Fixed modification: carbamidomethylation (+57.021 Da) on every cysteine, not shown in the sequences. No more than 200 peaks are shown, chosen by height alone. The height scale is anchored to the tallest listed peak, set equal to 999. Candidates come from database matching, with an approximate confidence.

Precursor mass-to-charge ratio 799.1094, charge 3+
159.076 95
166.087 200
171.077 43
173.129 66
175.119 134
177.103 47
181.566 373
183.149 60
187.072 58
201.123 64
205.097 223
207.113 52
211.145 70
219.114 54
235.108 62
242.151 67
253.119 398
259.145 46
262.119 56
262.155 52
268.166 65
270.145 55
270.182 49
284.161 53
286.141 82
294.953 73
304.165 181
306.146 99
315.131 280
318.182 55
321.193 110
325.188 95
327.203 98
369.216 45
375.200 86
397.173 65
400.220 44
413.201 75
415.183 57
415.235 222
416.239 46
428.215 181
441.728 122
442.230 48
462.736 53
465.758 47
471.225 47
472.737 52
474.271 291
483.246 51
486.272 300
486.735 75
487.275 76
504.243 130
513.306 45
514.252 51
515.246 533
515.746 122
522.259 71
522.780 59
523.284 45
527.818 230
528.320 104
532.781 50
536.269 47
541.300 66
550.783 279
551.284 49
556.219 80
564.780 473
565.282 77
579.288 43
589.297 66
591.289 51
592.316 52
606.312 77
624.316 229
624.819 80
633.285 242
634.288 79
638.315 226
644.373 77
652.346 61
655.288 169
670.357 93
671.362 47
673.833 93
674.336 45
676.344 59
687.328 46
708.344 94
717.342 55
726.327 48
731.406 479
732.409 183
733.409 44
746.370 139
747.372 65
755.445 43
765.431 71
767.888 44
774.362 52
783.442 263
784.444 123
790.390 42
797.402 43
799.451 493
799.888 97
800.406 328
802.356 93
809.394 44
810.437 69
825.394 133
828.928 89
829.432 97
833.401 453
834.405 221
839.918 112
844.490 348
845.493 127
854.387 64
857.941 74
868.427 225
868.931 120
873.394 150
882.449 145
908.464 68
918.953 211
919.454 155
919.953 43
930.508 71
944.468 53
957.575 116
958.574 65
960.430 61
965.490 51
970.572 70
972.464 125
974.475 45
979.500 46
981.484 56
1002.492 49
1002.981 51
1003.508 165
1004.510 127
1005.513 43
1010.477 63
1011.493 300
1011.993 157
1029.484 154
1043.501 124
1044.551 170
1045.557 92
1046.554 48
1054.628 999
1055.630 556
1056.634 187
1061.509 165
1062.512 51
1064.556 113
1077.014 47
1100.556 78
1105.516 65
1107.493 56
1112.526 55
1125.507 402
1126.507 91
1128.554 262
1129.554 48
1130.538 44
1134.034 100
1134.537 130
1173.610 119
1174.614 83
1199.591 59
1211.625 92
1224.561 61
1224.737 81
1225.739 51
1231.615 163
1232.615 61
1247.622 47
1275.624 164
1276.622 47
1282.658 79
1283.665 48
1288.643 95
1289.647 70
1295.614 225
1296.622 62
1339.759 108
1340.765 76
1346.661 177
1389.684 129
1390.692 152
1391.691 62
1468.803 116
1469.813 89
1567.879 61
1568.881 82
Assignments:
159.076  a(2)+
175.119  y(1)+
187.072  b(2)+
304.165  y(2)+
315.131  b(3)+
397.173  EDK(ac)-H2O internal
400.220  a(4)+
415.183  EDK(ac) internal
428.215  b(4)+
474.271  y(3)+
513.306  a(5)+
514.252  VEDK(ac) internal
527.818  y(8)++
528.320  y(8)++ M+1
541.300  b(5)+
644.373  y(4)+
731.406  y(5)+
732.409  y(5)+ M+1
733.409  y(5)+ M+2
810.437  b(8)-H2O+
844.490  y(6)+
845.493  y(6)+ M+1
957.575  y(7)+
958.574  y(7)+ M+1
1054.628  y(8)+
1055.630  y(8)+ M+1
1056.634  y(8)+ M+2
1224.737  y(9)+
1225.739  y(9)+ M+1
1339.759  y(10)+
1340.765  y(10)+ M+1
1468.803  y(11)+
1469.813  y(11)+ M+1
1567.879  y(12)+
1568.881  y(12)+ M+1
Assignment: GEQILSTVVEDK(ac)PLLSK(ac)K(ac)ER (90%)
Calculated monoisotopic mass: 2394.3006 Da; Error: +2.4 ppm; Intensity explained: 24%; Bond coverage: 16 of 19; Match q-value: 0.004; Protein's organism: Saccharomyces cerevisiae; Measured neutral mass: 2394.306 Da

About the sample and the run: The origin of the sample is Saccharomyces cerevisiae. The sample: material: cells; medium: medium lacking leucine and uracil. Digestion enzyme: trypsin. The instrument in this experiment was Orbitrap Eclipse; ions were fragmented by HCD.